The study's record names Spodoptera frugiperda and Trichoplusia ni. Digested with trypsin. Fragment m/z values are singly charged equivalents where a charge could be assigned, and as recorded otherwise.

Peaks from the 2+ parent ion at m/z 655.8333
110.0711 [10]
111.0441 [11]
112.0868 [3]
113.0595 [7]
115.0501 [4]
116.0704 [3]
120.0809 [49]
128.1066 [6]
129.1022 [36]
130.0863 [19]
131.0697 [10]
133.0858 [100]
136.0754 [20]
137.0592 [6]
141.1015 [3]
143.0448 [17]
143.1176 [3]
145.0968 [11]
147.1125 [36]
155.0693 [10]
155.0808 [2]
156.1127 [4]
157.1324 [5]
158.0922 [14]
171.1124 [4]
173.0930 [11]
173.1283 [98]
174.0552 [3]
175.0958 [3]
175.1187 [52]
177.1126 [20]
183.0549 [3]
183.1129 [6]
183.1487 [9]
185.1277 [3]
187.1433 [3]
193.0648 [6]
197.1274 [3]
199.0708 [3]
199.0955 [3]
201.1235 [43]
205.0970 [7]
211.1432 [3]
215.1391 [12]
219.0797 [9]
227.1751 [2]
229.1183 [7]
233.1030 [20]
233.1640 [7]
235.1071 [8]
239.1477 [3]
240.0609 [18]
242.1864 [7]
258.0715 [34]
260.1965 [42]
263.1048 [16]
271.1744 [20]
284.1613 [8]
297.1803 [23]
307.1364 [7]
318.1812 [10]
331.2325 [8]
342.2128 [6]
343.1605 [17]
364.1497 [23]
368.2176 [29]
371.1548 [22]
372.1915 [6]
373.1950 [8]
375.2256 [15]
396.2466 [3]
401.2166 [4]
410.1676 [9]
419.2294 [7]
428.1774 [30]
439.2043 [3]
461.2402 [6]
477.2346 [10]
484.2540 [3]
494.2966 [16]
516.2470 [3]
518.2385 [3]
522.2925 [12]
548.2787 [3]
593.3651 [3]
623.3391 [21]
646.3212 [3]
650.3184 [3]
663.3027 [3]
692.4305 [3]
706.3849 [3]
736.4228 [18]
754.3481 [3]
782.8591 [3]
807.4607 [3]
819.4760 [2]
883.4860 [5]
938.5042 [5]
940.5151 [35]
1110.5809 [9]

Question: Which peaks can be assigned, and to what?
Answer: [(147.11, "y1"), (260.20, "y2"), (375.23, "y3"), (522.29, "y4"), (623.34, "y5"), (736.42, "y6"), (883.49, "y7"), (940.52, "y8"), (143.04, "b1"), (258.07, "b2"), (371.15, "b3"), (428.18, "b4"), (129.10, "y1-H2O"), (130.09, "y1-NH3"), (242.19, "y2-H2O"), (240.06, "b2-H2O"), (410.17, "b4-H2O"), (115.05, "a1"), (343.16, "a3"), (318.18, "internal LGF"), (364.15, "internal TFD"), (419.23, "internal GFLT"), (477.23, "internal LTFD"), (120.08, "imm F")]

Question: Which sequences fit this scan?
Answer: [+27.9949]-NDLGFLTFDLK
Match probability: 0.85
Alternatives: none close

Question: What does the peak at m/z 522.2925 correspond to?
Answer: At m/z 522.2925: y4, corresponding to the last 4 residues (FDLK), charge 1+.